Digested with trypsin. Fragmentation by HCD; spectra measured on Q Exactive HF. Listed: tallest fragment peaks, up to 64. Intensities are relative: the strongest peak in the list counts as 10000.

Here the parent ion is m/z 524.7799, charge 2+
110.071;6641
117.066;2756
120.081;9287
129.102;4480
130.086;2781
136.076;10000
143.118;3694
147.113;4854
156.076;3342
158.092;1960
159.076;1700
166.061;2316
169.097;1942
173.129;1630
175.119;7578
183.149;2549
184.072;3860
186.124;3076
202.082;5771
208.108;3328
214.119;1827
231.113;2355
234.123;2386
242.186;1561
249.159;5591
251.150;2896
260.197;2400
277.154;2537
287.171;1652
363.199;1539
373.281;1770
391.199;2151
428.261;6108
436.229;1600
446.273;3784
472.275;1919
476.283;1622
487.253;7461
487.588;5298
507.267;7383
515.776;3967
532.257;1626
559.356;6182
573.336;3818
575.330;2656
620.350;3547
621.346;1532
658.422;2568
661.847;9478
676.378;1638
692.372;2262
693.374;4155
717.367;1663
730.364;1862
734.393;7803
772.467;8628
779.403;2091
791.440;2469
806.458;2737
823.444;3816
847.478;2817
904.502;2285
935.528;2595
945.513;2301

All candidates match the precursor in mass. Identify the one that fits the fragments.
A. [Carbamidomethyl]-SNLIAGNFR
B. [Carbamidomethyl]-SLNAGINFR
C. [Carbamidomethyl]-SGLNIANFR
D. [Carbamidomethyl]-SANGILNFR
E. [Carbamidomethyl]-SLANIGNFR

C
How many b and y ions does each candidate match? 3 for A, 3 for B, 8 for C, 3 for D and 3 for E.

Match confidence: 90%
Peak assignments: imm(F) (120.081) | y6 (734.393) | y1 (175.119) | y4 (507.267) | b2 (202.082) | parent-18^2 (515.776) | b2-18 (184.072) | y5 (620.350) | y7 (847.478) | a1 (117.066) | y8 (904.502) | y1-17 (158.092) | y6-17 (717.367) | a3 (287.171) | y3 (436.229)